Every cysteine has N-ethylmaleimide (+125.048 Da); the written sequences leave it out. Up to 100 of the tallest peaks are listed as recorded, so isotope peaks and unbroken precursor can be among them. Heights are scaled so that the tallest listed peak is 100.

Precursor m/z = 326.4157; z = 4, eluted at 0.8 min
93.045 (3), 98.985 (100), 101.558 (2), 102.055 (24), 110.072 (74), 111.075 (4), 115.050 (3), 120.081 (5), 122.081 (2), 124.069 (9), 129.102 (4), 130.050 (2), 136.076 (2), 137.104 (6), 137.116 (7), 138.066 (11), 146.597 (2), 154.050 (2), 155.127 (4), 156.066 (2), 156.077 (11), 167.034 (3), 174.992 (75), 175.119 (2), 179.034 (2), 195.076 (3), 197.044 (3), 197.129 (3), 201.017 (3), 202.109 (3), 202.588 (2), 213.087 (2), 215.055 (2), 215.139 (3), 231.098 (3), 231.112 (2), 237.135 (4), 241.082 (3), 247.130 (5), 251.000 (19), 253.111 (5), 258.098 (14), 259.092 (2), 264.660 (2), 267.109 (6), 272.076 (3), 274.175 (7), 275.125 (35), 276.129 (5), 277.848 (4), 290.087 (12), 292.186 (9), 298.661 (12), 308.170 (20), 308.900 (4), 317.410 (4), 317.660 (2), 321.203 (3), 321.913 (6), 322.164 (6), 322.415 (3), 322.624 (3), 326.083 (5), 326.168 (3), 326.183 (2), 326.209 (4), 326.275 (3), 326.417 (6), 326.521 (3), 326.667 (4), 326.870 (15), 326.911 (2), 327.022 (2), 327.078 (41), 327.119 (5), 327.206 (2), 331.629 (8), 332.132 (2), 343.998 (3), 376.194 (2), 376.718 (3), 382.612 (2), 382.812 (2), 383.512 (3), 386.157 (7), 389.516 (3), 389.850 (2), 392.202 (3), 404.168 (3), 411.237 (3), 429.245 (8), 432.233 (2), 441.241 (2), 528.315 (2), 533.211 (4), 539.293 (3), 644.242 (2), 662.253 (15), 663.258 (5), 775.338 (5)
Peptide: HHEEEIVHHK(+8.01)
ID confidence: 99%
Modified residues: a heavy SILAC label on K10; Precursor mass error: -1.5 ppm; Intensity explained: 39%; Precursor neutral mass: 1301.634 Da; Residues whose order the peaks leave open: none
Assignments: immonium E 102.055, immonium H 110.072, immonium H 13C 111.075, y1-H2O 137.116, b2++ 138.066, y2++ 146.597, y1 155.127, b3++ 202.588, a2 247.130, y4++ 264.660, b4++ 267.109, y2-H2O 274.175, b2 275.125, b2 13C 276.129, y2 292.186, y5++ 321.203, parent-H2O++++ 321.913, parent-H2O++++ 13C 322.164, parent-H2O++++ 13C2 322.415, b5-H2O++ 322.624, parent++++ 326.417, parent++++ 13C 326.667, b5++ 331.629, b5++ 13C 332.132, y6-H2O++ 376.718, b9+++ 383.512, b3-H2O 386.157, b3 404.168, y3-H2O 411.237, y3 429.245, y7-H2O++ 441.241, y4 528.315, b4 533.211, b5-H2O 644.242, b5 662.253, b5 13C 663.258, b6 775.338

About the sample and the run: Proteins were cut into peptides with trypsin. Spectra were acquired by HCD fragmentation; the instrument was Q Exactive HF.